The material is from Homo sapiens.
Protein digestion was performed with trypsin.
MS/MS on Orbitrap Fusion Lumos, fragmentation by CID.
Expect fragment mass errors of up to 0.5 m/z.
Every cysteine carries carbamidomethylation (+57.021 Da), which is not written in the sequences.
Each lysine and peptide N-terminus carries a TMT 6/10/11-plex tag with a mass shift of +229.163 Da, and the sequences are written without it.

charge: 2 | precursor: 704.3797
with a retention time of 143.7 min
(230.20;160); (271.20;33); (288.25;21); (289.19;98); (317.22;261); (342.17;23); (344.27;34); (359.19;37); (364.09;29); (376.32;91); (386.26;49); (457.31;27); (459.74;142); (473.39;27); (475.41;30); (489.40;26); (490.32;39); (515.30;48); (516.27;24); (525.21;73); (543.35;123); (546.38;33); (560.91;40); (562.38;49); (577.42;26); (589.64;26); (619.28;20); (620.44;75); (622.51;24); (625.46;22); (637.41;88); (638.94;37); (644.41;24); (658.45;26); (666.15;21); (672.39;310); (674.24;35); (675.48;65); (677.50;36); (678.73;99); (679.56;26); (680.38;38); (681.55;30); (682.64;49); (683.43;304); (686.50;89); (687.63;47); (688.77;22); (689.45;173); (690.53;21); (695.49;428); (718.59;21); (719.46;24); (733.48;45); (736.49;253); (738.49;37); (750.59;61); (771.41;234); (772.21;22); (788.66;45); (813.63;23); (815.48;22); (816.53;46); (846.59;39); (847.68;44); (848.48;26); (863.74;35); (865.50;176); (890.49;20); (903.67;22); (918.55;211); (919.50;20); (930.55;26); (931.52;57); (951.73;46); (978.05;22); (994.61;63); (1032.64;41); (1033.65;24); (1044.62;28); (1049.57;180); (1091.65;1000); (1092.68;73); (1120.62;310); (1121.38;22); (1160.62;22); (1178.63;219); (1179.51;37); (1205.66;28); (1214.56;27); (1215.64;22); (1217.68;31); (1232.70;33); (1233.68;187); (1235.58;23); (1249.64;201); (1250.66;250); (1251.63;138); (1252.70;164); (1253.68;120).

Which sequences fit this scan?
SPEEVFMAIR, probability 0.99

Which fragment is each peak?
| m/z | ion |
|---|---|
| 288.25 | y2 |
| 359.19 | y3 |
| 490.32 | y4 |
| 637.41 | y5 |
| 736.49 | y6 |
| 865.50 | y7 |
| 994.61 | y8 |
| 1091.65 | y9 |
| 317.22 | b1 |
| 543.35 | b3 |
| 672.39 | b4 |
| 771.41 | b5 |
| 918.55 | b6 |
| 1049.57 | b7 |
| 1120.62 | b8 |
| 1233.68 | b9 |
| 271.20 | y2-17 |
| 473.39 | y4-17 |
| 719.46 | y6-17 |
| 289.19 | a1 |
| 386.26 | a2 |
| 515.30 | a3 |
| 644.41 | a4 |
| 890.49 | a6 |
| 1205.66 | a9 |
| 695.49 | parent-18(2+) |
| 919.50 | b6 isotope |